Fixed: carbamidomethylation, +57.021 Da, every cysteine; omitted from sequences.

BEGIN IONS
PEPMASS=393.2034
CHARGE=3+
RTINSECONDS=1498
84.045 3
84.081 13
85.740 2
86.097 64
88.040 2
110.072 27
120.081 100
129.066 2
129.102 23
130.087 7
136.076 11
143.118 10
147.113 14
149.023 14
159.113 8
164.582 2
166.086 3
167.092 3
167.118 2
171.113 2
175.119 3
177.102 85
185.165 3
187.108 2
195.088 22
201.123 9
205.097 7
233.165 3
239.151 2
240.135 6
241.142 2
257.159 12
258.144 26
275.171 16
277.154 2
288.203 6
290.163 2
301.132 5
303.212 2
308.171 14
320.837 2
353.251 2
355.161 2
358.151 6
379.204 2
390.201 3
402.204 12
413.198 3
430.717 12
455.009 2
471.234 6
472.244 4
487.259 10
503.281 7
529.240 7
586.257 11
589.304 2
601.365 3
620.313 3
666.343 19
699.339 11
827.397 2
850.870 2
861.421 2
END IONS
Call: GFIGHYLDQK (confident, 99%)
Formula: C55H80N14O15
Mass error: -3.7 ppm
Bonds covered: 8 of 9
Source protein: ATP-citrate synthase (ACLY, P53396)
Protein positions: 1068-1077
Fragment matches:
147.11,y1
275.17,y2
390.20,y3
503.28,y4
666.34,y5
402.20,y6(2+)
430.72,y7(2+)
487.26,y8(2+)
205.10,b2
129.10,y1-18
130.09,y1-17
257.16,y2-18
258.14,y2-17
177.10,a2
589.30,precursor(2+)
143.12,internal IG-28
167.09,internal GH-28
171.11,internal IG
195.09,internal GH
277.15,internal YL
308.17,internal IGH
358.15,internal GHY
471.23,internal IGHY
529.24,internal HYLD
84.05,Q-17 immonium
84.08,K-17 immonium
86.10,L/I immonium
88.04,D immonium
110.07,H immonium
120.08,F immonium
136.08,Y immonium

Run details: In terms of species, the sample is from Homo sapiens. Conditions of this sample: run type: fraction series; strain: Hep3B; material: cells; health: hepatocellular carcinoma; method: Q Exactive, data-dependent LC-MS/MS; fraction: fraction 8. The fragments were produced by HCD.